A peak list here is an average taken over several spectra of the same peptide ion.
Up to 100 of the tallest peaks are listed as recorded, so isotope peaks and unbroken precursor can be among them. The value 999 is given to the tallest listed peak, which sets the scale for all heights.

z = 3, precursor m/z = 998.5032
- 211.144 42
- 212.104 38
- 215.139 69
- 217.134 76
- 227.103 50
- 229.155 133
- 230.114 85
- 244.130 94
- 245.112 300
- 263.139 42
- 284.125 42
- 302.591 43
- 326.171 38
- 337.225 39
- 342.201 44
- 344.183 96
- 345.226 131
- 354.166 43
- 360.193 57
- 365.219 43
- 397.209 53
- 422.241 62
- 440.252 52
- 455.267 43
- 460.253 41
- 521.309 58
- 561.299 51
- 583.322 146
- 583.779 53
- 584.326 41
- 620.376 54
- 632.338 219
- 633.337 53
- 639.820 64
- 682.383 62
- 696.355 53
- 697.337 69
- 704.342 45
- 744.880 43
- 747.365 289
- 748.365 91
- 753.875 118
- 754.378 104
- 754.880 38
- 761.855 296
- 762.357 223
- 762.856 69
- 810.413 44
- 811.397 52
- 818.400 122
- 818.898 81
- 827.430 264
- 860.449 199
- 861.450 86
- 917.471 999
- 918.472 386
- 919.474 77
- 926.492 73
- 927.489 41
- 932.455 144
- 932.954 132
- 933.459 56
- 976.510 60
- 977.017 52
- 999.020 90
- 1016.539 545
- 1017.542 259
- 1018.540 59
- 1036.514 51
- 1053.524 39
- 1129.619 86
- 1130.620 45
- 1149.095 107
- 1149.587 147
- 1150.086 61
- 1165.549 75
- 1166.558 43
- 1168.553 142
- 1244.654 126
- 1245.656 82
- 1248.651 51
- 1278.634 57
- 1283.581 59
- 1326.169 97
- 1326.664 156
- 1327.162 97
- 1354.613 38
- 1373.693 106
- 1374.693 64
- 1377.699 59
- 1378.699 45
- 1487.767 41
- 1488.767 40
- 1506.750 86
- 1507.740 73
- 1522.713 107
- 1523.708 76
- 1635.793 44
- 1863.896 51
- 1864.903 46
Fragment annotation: 345.23: y3; 460.25: y4; 561.30: y5; 632.34: y6; 747.37: y7; 860.45: y8; 917.47: y9; 1016.54: y10; 1129.62: y11; 1244.65: y12; 1373.69: y13; 1036.51: y19 2+; 342.20: b3; 696.36: b7; 284.13: internal ADP; 326.17: internal DLP; 397.21: internal DLPA; 633.34: y6 isotope; 748.37: y7 isotope; 861.45: y8 isotope; 918.47: y9 isotope; 919.47: y9 2nd isotope; 1017.54: y10 isotope; 1018.54: y10 2nd isotope; 1130.62: y11 isotope; 1245.66: y12 isotope; 1374.69: y13 isotope
Hits:
  IDLPAADPER(cit)VAEEIEDIVGIDATDAVR, almost certain, 99%
Formula: C128H209N33O49
Calculated monoisotopic mass: 2992.4877 Da
Matched intensity: 42%
Bond coverage: 14 of 27
Protein's organism: Escherichia coli

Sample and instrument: The biological source of the sample is Escherichia coli. Acquired with HCD fragmentation.